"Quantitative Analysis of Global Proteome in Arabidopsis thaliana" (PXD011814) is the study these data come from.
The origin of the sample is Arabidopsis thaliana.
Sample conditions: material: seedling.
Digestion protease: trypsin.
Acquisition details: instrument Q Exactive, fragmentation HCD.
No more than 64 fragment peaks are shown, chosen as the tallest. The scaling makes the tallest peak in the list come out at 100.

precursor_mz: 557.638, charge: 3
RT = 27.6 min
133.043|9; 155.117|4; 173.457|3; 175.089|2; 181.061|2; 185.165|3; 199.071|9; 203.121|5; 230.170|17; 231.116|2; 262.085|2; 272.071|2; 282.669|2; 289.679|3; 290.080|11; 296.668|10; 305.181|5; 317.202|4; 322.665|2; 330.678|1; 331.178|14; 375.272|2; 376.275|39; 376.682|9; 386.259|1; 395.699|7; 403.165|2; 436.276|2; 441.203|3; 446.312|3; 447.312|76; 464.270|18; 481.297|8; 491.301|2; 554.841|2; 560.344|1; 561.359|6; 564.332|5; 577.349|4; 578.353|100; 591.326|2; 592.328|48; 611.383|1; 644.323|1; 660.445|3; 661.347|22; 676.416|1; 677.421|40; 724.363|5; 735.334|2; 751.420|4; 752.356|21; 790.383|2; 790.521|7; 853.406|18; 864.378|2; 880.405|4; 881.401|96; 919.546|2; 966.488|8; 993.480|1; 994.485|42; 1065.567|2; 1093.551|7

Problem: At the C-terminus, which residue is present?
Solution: Lysine (K)

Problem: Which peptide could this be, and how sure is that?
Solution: (tmt)-SFQC(cam)ELVMAK(tmt) (99%)

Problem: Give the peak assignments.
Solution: y3 at 578.353, b5 at 881.401, y2 at 447.312, b3 at 592.328, b6 at 994.485, y4 at 677.421, y1 at 376.275, b4 at 752.356, b2 at 464.270, a5 at 853.406, cleaved tag at 230.170, internal-C(cam)E at 290.080, imm(C(cam)) at 133.043, a6 at 966.488, b7 at 1093.551, a4 at 724.363, internal-VM-CO at 203.121, a3 at 564.332, b1 at 317.202, y3^2 at 289.679, internal-C(cam)EL at 403.165, internal-C(cam)E-H2O at 272.071, a2 at 436.276, internal-VM at 231.116, y6 at 919.546, internal-C(cam)E-CO at 262.085, b5-NH3 at 864.378, b4-NH3 at 735.334, y3-H2O at 560.344

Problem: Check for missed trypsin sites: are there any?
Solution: None.

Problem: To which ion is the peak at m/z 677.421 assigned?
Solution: That peak, m/z 677.421, is y4: the last 4 residues (VMAK), charge 1+.

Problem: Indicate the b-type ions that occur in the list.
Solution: b1, b2, b3, b4, b5, b6 and b7.